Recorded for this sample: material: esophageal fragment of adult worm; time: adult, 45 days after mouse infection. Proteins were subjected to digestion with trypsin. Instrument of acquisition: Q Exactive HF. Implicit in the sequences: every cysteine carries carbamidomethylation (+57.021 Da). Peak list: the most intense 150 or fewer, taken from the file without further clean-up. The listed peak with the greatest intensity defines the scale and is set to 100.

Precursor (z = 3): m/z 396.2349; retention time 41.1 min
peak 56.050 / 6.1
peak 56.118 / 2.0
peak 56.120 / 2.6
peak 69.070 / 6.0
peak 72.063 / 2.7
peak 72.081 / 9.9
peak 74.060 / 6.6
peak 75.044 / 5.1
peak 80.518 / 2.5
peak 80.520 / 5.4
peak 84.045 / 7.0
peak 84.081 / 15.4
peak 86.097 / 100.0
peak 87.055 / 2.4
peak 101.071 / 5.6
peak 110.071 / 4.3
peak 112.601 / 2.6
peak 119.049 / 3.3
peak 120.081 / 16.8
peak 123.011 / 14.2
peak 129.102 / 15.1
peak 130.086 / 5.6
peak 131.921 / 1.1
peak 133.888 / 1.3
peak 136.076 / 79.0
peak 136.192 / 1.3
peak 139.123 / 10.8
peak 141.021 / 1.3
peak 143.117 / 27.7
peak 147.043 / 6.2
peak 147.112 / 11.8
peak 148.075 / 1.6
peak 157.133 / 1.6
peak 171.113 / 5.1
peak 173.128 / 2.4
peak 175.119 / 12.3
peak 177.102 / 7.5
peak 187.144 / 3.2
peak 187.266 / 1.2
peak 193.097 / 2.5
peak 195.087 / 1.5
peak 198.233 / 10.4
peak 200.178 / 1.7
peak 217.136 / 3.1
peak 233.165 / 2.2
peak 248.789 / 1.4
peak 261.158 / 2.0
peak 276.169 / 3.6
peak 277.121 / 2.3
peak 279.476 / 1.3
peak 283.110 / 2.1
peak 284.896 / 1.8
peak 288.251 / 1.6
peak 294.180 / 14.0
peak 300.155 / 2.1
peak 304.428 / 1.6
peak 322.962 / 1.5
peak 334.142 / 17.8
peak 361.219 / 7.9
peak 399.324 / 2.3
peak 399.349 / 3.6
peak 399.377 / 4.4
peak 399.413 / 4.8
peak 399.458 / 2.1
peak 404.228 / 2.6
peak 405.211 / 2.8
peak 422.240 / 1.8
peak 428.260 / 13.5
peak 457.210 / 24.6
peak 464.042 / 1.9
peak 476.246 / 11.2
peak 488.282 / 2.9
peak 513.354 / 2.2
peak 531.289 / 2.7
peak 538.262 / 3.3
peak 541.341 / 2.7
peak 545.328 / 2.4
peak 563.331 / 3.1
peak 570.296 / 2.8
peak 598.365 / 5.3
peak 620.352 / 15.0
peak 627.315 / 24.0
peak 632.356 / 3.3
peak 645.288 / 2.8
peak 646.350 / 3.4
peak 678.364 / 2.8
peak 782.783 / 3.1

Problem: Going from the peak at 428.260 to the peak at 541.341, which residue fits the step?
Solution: The difference is 113.081, which corresponds to leucine or isoleucine (L/I), residue mass 113.084.

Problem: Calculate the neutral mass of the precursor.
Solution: Multiplying (m/z − 1.00728) by 3 gives a neutral mass of 1185.683 Da.

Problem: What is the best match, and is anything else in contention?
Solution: {"RALSIGIDSVR": "99%"}

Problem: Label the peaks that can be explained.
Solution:
  72.081 imm V
  86.097 imm L/I
  175.119 y1
  361.219 y3
  428.260 b4
  476.246 y4
  541.341 b5
  598.365 b6
  646.350 y6

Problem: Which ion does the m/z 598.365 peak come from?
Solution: At m/z 598.365 the ion is b6, which denotes the first 6 residues (RALSIG), charge 1+.

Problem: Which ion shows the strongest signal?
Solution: m/z 86.097 is labelled imm L/I, which refers to the immonium ion of leucine or isoleucine.